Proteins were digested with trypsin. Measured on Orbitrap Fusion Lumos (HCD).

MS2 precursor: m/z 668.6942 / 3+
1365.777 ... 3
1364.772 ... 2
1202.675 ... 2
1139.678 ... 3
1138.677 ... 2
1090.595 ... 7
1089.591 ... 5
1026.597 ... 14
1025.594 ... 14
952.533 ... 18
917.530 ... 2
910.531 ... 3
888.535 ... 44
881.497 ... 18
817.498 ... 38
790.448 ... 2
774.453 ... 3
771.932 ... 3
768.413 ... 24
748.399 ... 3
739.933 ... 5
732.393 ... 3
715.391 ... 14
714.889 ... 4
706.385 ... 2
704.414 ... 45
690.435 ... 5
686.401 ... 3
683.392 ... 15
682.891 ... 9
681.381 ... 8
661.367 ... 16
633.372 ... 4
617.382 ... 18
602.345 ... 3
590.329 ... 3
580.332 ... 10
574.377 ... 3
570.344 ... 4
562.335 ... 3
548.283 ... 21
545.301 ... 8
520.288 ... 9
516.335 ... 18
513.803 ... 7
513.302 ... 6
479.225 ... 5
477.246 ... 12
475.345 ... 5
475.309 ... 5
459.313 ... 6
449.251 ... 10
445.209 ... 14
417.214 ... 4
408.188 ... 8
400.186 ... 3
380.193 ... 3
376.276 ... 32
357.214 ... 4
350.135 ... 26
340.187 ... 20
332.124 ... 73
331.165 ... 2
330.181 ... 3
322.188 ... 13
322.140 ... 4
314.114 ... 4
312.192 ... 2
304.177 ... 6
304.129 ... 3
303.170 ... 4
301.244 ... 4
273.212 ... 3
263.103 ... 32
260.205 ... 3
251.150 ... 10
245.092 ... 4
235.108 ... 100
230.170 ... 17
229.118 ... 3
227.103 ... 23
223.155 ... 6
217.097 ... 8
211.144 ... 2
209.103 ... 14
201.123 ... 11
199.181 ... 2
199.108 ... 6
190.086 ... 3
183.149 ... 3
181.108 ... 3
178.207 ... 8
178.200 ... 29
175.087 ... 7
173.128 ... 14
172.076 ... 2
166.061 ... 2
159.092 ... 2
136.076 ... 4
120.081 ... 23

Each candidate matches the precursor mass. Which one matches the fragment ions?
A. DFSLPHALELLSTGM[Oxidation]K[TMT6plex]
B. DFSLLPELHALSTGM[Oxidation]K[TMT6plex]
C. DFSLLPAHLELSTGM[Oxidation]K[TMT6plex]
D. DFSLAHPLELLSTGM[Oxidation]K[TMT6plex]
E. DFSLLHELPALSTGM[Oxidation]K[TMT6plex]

B, i.e. DFSLLPELHALSTGM[Oxidation]K[TMT6plex]. b and y ions with a match: 7 for A, 12 for B, 8 for C, 7 for D and 9 for E.

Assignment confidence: almost certain, 99%
Fragment matches: 120.081: immonium F, 230.170: cleaved tag, 235.108: a2+, 245.092: b2-H2O+, 263.103: b2+, 322.140: a3+, 322.188: LHA internal, 332.124: b3-H2O+, 340.187: LPE internal, 350.135: b3+, 376.276: y1+, 380.193: ELH internal, 445.209: b4-H2O+, 459.313: y2-CH4SO+, 477.246: PELH internal, 513.302: y8-CH4SO++, 513.803: y8-CH4SO++ isotope, 516.335: y3-CH4SO+, 545.301: y8++, 548.283: PELHA internal, 580.332: y3+, 617.382: y4-CH4SO+, 661.367: PELHAL internal, 681.381: y4+, 682.891: y11-CH4SO++, 683.392: y11-CH4SO++ isotope, 704.414: y5-CH4SO+, 714.889: y11++, 768.413: y5+, 817.498: y6-CH4SO+, 881.497: y6+, 888.535: y7-CH4SO+, 952.533: y7+, 1025.594: y8-CH4SO+, 1026.597: y8-CH4SO+ isotope, 1089.591: y8+, 1138.677: y9-CH4SO+, 1202.675: y9+, 1364.772: y11-CH4SO+, 1365.777: y11-CH4SO+ isotope